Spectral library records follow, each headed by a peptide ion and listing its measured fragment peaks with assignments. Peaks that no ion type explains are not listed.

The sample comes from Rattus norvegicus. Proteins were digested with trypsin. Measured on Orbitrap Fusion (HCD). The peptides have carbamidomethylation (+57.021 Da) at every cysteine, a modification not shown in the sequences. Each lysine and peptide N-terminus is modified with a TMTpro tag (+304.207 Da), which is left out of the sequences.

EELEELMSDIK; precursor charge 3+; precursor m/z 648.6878
```text
175.071 2 <internal SD-28>
191.085 3 <internal MS-28>
201.069 2 <internal MS-18>
203.066 2 <internal SD>
215.139 4 <internal EL-28>
217.137 6 <internal LM-28>
219.080 4 <internal MS>
241.082 11 <internal EE-18>
243.134 7 <internal EL>
245.132 3 <internal LM>
259.093 17 <internal EE>
282.706 1 <y2^2>
305.215 10 <intact tag>
314.154 1 <internal LMS-18>
316.096 5 <internal MSD-18>
332.164 1 <internal LMS>
334.107 7 <internal MSD>
354.166 2 <internal ELE-18>
372.177 3 <internal ELE>
406.262 2 <a1>
434.257 14 <b1>
434.294 1 <y1-17>
447.191 1 <internal LMSD>
451.320 100 <y1>
535.305 3 <a2>
563.300 44 <b2>
564.404 38 <y2>
658.373 3 <b3-18>
661.421 1 <y3-18>
676.384 45 <b3>
679.431 16 <y3>
748.453 3 <y4-18>
766.463 28 <y4>
777.432 4 <a4>
787.417 2 <b4-18>
805.427 50 <b4>
879.493 2 <y5-18>
897.503 7 <y5>
906.474 9 <a5>
916.459 2 <b5-18>
934.469 87 <b5>
1019.558 2 <a6>
1029.543 1 <b6-18>
1047.553 16 <b6>
1380.652 2 <b9>
1381.655 2 <b9 iso1>
```
Match probability: 0.99